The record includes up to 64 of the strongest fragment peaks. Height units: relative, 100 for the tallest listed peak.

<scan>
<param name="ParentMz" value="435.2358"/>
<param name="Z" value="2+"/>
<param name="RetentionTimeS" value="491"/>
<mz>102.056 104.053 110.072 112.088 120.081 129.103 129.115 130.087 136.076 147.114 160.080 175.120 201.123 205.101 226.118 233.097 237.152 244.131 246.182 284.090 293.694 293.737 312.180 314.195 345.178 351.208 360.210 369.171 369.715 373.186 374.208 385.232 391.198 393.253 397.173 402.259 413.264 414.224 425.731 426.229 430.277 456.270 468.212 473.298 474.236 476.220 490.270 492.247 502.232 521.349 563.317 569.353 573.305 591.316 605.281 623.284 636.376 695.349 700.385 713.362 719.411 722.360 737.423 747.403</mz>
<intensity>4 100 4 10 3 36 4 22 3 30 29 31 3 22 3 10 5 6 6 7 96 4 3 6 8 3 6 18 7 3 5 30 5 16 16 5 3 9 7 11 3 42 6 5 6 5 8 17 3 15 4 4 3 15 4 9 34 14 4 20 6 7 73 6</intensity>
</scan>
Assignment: MTDKFVK at M+1 85%
Mods: none | Chemical formula: C39H65N9O11S | Intensity explained: 51% | Bonds covered: 6 of 6 | Observed mass: 868.457 Da (M+1 peak)
Ion assignments: Imm-M (104.053), Imm-F (120.081), y(1)-H2O (129.103), y(1)-NH3 (130.087), y(1) (147.114), a(2) (205.101), b(2) (233.097), internal-DK (244.131), y(2) (246.182), internal-TDK (345.178), y(6)-H2O(2+) (360.210), internal-DKF (391.198), y(3) (393.253), parent-H2O(2+) (425.731), parent-H2O(2+) M+1 (426.229), b(4) (476.220), internal-DKFV (490.270), internal-TDKF (492.247), y(4) (521.349), b(5)-H2O (605.281), b(5) (623.284), y(5) (636.376), y(6)-H2O (719.411), b(6) (722.360), y(6) (737.423)
Probably co-isolated: [Gln->pyro-Glu]-QGDLAARR/2 at m/z 435.23, with y(1) (175.120), b(3) (284.090), b(4) (397.173), y(3) (402.259), b(5) (468.212), y(4) (473.298), b(7) (695.349)

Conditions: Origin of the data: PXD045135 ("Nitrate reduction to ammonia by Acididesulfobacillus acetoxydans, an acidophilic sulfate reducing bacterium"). The specimen is from Acididesulfobacillus acetoxydans. Recorded for this sample: strain: DSM 29876; material: cells; medium: anoxic basal medium with glycerol and yeast extract; time: mid-exponential phase; treatment: nitrate as electron acceptor (20 mM nitrate). Cleavage enzyme: trypsin. Measured on Orbitrap Exploris 480 (HCD).